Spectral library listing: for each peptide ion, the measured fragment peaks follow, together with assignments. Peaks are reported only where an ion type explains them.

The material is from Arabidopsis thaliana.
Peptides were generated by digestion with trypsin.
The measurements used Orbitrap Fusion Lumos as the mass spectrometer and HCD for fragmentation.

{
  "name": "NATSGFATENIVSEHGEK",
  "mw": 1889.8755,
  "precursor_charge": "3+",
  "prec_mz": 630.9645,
  "m_z": [110.071, 120.081, 129.102, 130.086, 147.113, 158.092, 186.088, 470.232, 686.309, 785.376, 898.457, 1141.531, 1242.597, 1313.622],
  "relInt": [428, 999, 571, 218, 260, 379, 236, 216, 431, 429, 200, 145, 152, 130],
  "ann": ["imm. H", "imm. F", "y1-H2O", "y1-NH3", "y1", "a2", "b2", "y4", "y6", "y7", "y8", "y10", "y11", "y12"]
}
Chance of being right: 99%

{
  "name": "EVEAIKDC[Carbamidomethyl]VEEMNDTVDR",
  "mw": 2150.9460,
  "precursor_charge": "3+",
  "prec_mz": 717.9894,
  "m_z": [173.093, 175.119, 201.089, 201.124, 211.107, 229.120, 340.151, 411.190, 429.202, 490.264, 503.233, 605.290, 702.302, 850.376, 945.427, 962.404, 979.422, 1091.433, 1108.465, 1284.581, 1482.571],
  "relInt": [103, 516, 190, 999, 228, 186, 280, 346, 152, 560, 133, 315, 186, 515, 141, 172, 429, 135, 420, 144, 231],
  "ann": ["internal EA-CO", "y1", "internal EA", "a2", "b2-H2O", "b2", "b3-H2O", "b4-H2O", "b4", "y4", "internal KDC[Carbamidomethyl]V", "y5", "y6-NH3", "y7", "b8", "y8-NH3", "y8", "y9-NH3", "y9", "b11-H2O", "y12"]
}
Chance of being right: 99%